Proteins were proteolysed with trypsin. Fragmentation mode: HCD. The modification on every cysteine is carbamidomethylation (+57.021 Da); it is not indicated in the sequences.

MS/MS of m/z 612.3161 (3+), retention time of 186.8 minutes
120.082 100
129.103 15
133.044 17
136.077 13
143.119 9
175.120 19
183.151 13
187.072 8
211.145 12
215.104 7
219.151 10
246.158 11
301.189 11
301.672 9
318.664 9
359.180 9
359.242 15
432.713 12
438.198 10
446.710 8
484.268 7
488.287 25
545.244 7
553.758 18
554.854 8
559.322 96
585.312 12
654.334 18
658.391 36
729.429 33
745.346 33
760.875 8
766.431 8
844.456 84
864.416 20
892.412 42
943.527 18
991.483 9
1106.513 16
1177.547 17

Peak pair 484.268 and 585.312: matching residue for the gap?
They sit 101.044 apart, and that matches threonine (T) (residue mass 101.048).

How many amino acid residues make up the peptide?
It has 16 residues.

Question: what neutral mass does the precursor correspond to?
Neutral mass: 1833.926 Da; formula: (m/z − 1.00728) × 3.

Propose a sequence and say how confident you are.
{"VRNNTCFVDAVAELAR": "99%"}

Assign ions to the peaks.
| m/z | ion |
|---|---|
| 120.08 | immonium F |
| 559.32 | y5 |
| 844.46 | y8 |
| 892.41 | b7 |
| 658.39 | y6 |
| 745.35 | b6 |
| 729.43 | y7 |
| 488.29 | y4 |
| 864.42 | a7 |
| 175.12 | y1 |
| 943.53 | y9 |
| 553.76 | b9++ |
| 1177.55 | b10 |
| 133.04 | immonium C(cam) |
| 1106.51 | b9 |
| 359.24 | y3 |
| 585.31 | b5 |
| 246.16 | y2 |
| 438.20 | b7-NH3++ |
| 991.48 | b8 |
| 446.71 | b7++ |
| 187.07 | DA internal |
| 545.24 | b9-NH3++ |
| 215.10 | VD internal |
| 484.27 | b4 |

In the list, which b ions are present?
b4, b5, b6, b7, b8, b9 and b10.